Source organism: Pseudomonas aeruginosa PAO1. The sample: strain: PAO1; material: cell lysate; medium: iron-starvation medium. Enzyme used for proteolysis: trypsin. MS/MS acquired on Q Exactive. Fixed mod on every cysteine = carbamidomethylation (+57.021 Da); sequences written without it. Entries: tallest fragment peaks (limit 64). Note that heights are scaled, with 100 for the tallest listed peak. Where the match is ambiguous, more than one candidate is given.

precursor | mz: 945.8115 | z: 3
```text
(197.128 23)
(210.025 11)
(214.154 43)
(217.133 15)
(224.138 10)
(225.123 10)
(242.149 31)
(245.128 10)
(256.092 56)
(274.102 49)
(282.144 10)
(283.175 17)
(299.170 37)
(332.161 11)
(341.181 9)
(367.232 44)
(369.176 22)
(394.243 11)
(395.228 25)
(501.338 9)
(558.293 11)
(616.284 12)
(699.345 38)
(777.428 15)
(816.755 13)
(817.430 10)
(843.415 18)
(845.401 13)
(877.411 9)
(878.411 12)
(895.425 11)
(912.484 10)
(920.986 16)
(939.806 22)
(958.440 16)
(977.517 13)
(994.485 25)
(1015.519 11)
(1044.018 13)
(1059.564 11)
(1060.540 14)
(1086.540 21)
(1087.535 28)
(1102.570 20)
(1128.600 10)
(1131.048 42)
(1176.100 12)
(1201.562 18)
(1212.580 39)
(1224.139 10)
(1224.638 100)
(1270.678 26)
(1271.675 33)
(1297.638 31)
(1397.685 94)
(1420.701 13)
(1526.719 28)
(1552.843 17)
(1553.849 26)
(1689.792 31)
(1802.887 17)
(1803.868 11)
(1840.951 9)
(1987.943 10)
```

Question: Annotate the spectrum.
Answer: 1397.685 [y11]; 214.154 [a2]; 1131.048 [y19^2+]; 1212.580 [y20^2+]; 699.345 [y11^2+]; 299.170 [b3]; 242.149 [b2]; 1689.792 [y13]; 1297.638 [y22^2+]; 1526.719 [y12]; 1087.535 [y18^2+]; 994.485 [y16^2+]; 395.228 [b4-NH3]; 197.128 [internal PV]; 939.806 [precursor-H2O^3+]; 1086.540 [y8]; 843.415 [y6]; 1201.562 [y9]; 1802.887 [y14]; 958.440 [y7]; 1420.701 [b13-H2O]; 1044.018 [y17^2+]; 845.401 [y13^2+]; 616.284 [y4]; 1176.100 [b21^2+]; 558.293 [b5-NH3]; 394.243 [b4-H2O]; 1015.519 [b10-H2O]; 1128.600 [b11-H2O]; 224.138 [b2-H2O]; 282.144 [b3-NH3]; 1987.943 [y16]; 225.123 [b2-NH3]

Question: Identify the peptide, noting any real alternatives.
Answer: QLGIYSSVGQLYEPVDKDQVMFYR
Assignment confidence: very likely, 90%
Also possible: none